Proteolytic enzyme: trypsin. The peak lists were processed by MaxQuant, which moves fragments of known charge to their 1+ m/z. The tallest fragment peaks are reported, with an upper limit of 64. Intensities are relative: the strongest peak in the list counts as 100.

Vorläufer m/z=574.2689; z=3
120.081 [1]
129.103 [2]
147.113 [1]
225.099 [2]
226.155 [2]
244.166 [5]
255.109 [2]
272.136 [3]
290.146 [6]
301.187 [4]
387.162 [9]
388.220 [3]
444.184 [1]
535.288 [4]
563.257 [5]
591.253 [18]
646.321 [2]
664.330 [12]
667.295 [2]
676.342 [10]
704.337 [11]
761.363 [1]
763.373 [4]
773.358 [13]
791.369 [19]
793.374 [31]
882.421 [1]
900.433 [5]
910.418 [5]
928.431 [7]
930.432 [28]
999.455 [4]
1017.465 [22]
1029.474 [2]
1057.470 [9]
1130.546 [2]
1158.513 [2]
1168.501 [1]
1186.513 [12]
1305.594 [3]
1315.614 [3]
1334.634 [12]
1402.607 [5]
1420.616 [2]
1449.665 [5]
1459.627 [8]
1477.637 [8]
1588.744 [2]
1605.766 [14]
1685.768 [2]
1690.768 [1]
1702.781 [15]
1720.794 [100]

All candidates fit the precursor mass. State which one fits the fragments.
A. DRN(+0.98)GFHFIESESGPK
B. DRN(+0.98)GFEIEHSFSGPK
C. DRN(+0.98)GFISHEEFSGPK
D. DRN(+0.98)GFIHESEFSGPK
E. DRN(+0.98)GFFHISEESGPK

Select C (DRN(+0.98)GFISHEEFSGPK).

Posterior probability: 99%
Annotation:
  120.08 immonium F
  129.10 y1-H2O
  147.11 y1
  225.10 internal SH
  226.16 y2-H2O
  244.17 y2
  255.11 b2-NH3
  272.14 b2
  301.19 y3
  387.16 b3
  388.22 y4
  444.18 b4
  535.29 y5
  563.26 a5
  591.25 b5
  646.32 y6-H2O
  664.33 y6
  667.30 b11(2+)
  676.34 a6
  704.34 b6
  763.37 a7
  773.36 b7-H2O
  791.37 b7
  793.37 y7
  900.43 a8
  910.42 b8-H2O
  928.43 b8
  930.43 y8
  999.46 y9-H2O
  1017.47 y9
  1029.47 a9
  1057.47 b9
  1130.55 y10
  1158.51 a10
  1168.50 b10-H2O
  1186.51 b10
  1334.63 y12
  1402.61 b12-H2O
  1420.62 b12
  1449.67 y13
  1459.63 b13-H2O
  1477.64 b13
  1588.74 y14-NH3
  1605.77 y14
  1720.79 precursor